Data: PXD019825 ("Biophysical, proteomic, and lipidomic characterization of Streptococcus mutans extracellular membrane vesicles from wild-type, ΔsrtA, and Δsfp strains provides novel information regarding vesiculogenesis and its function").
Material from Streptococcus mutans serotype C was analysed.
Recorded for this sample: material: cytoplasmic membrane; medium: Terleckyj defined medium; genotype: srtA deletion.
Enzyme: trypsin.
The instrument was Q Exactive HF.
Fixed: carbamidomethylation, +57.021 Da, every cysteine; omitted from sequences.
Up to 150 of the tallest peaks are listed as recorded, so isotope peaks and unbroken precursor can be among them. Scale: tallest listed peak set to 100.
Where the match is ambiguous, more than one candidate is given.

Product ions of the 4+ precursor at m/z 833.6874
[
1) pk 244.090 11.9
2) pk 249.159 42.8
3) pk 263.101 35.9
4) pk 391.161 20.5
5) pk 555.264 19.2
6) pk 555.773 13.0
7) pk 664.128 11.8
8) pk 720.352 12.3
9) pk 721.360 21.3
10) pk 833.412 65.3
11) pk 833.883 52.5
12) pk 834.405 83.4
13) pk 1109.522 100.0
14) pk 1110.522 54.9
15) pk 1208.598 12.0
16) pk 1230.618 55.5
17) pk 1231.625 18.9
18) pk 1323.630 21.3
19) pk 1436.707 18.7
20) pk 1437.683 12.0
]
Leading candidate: FDQVLQTALKEAANGPVLIDVPMDYKDNVK
How sure: 60%
Runners-up: nothing close
Measured neutral mass: 3330.720 Da
Fragment annotation:
ion	m/z
DQ internal	244.090
b2	263.101
b3	391.161
y9²⁺	555.264
y9	1109.522
y9 iso1	1110.522
y10	1208.598
y11	1323.630
y12	1436.707